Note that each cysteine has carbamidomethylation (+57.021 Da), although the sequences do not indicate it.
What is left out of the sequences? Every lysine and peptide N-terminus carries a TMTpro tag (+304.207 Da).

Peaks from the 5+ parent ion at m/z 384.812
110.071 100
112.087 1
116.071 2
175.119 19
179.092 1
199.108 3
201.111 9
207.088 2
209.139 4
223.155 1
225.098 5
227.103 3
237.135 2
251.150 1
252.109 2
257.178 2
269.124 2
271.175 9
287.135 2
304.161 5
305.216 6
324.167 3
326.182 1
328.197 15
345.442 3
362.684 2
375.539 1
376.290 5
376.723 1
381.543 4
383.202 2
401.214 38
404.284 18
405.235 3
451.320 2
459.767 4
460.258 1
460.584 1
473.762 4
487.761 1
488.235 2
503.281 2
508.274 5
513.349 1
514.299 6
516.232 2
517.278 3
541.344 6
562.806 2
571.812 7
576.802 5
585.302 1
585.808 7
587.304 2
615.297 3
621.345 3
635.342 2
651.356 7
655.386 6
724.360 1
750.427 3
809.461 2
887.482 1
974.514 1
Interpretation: VHNPGHSHVHLPER
Estimated probability: 0.99
Theoretical neutral mass: 1919.0199 Da
Matched intensity: 88%
Precursor neutral mass: 1919.024 Da
Order taken from the database: none
Marked peaks: immonium H (110.071), immonium R-NH3 (112.087), y1+ (175.119), int PE-CO (199.108), y3++ (201.111), int HS-H2O (207.088), int HV-CO (209.139), int HL-CO (223.155), int HS (225.098), int PE (227.103), int HV (237.135), int HL (251.150), int HN (252.109), int NPG (269.124), b2++ (271.175), y2-NH3+ (287.135), y2+ (304.161), whole tag (305.216), int SHV (324.167), y5++ (326.182), b3++ (328.197), a1+ (376.290), b4++ (376.723), y3-H2O+ (383.202), y3+ (401.214), b1+ (404.284), b5++ (405.235), b6++ (473.762), y8++ (487.761), b7-H2O++ (508.274), a2+ (513.349), y4+ (514.299), int PGHSH (516.232), b7++ (517.278), b2+ (541.344), b8-H2O++ (576.802), b8++ (585.808), int PGHSHV (615.297), b9++ (635.342), y5+ (651.356), b3+ (655.386), y6+ (750.427), b5+ (809.461), y7+ (887.482), y8+ (974.514)

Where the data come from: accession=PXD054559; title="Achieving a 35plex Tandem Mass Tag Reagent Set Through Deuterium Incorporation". The sample under study is from Homo sapiens. Recorded for this sample: material: cells. Protease: trypsin. Precursor fragmentation: HCD.